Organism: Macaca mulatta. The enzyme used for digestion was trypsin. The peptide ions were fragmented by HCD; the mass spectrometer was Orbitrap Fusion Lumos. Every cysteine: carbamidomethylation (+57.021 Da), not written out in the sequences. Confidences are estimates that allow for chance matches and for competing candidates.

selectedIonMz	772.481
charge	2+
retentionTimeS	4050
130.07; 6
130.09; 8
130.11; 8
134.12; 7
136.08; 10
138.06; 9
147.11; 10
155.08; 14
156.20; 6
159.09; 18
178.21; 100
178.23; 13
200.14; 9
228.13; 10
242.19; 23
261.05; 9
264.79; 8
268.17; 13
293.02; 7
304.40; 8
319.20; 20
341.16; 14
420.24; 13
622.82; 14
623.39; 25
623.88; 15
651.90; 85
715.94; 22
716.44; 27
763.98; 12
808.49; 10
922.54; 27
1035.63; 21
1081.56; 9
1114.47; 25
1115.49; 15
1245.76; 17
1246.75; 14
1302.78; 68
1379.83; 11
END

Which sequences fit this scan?
1) LKGPLLNKFLTTAK, probability 0.99

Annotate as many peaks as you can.
y1-NH3 = 130.09, y1 = 147.11, GP internal = 155.08, y2-H2O = 200.14, LN internal = 228.13, b2 = 242.19, GPL internal = 268.17, y3 = 319.20, y4 = 420.24, y11^2 = 623.39, y12^2 = 651.90, y13^2 = 715.94, y13^2 iso1 = 716.44, precursor-NH3^2 = 763.98, y7 = 808.49, y8 = 922.54, y9 = 1035.63, y11 = 1245.76, y12 = 1302.78, b13-H2O = 1379.83